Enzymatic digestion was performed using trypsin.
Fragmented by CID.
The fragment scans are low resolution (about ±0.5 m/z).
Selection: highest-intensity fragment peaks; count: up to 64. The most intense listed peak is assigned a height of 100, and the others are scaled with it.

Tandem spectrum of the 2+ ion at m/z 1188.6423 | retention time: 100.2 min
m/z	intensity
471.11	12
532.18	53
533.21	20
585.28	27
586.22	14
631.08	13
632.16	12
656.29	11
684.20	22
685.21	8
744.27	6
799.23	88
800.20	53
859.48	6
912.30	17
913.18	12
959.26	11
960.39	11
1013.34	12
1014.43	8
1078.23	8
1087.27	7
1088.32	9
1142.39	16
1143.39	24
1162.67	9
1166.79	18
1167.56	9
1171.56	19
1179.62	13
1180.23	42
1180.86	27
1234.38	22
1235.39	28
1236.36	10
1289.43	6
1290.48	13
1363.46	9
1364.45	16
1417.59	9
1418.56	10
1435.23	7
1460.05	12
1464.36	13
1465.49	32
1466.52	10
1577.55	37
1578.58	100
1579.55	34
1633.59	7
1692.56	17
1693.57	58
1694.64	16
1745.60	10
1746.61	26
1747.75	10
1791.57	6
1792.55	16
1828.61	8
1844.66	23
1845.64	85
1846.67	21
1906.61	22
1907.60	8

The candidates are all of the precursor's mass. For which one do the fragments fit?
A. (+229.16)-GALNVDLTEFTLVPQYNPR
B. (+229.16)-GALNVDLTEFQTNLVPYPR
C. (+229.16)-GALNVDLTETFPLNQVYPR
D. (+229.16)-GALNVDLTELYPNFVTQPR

Which one? B, (+229.16)-GALNVDLTEFQTNLVPYPR. b and y ions matched: 15 for A, 22 for B, 13 for C and 14 for D.

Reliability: 99%
Assigned peaks:
471.11 b3
532.18 y4
533.21 y4 isotope
585.28 b4
631.08 y5
656.29 a5
684.20 b5
685.21 b5 isotope
744.27 y6
799.23 b6
800.20 b6 isotope
912.30 b7
913.18 b7 isotope
959.26 y8
1013.34 b8
1014.43 b8 isotope
1087.27 y9
1142.39 b9
1179.62 precursor-18(2+)
1180.23 precursor-17(2+)
1234.38 y10
1289.43 b10
1363.46 y11
1417.59 b11
1464.36 y12
1577.55 y13
1692.56 y14
1745.60 b14
1791.57 y15
1844.66 b15